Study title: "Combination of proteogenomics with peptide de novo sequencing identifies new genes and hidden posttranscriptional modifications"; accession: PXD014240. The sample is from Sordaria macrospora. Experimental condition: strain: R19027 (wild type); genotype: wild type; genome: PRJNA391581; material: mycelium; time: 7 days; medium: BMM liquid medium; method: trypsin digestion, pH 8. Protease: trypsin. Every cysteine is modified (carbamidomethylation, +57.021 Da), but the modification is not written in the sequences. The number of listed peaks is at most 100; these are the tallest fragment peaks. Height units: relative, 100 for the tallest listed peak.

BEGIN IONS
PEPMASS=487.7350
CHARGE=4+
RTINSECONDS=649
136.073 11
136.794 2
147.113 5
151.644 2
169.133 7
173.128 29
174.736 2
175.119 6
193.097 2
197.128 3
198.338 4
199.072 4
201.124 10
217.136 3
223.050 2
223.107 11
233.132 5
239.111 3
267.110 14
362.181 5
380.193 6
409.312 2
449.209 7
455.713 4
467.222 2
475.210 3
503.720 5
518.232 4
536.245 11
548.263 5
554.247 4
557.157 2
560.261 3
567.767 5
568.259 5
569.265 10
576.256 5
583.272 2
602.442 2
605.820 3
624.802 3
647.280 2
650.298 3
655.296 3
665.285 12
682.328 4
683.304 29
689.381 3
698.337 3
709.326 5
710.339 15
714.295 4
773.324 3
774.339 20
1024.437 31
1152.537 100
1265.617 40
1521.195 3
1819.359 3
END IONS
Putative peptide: HELSSELGYNREDRDK (0.99)
Modified residues: none; Chemical formula: C80H126N26O31; Error: +1.4 ppm; Matched intensity: 60%; Bonds covered: 8 of 15; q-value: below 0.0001; Protein: Sulfate adenylyltransferase (MET3, A0A8S8ZFK8); Species: Sordaria macrospora; Precursor neutral mass: 1946.911 Da; Order not fixed by the main ion series: H1-E2, Y9-D15
Annotation: 136.073 -> Imm-Y; 147.113 -> y1; 173.128 -> internal LS-CO; 201.124 -> internal LS; 239.111 -> a2; 267.110 -> b2; 362.181 -> b3-H2O; 380.193 -> b3; 449.209 -> b4-H2O; 467.222 -> b4; 536.245 -> b5-H2O; 548.263 -> y8^2; 554.247 -> b5; 567.767 -> y9-H2O^2; 568.259 -> y9-NH3^2; 624.802 -> y10-NH3^2; 665.285 -> b6-H2O; 683.304 -> b6; 1152.537 -> y9; 1265.617 -> y10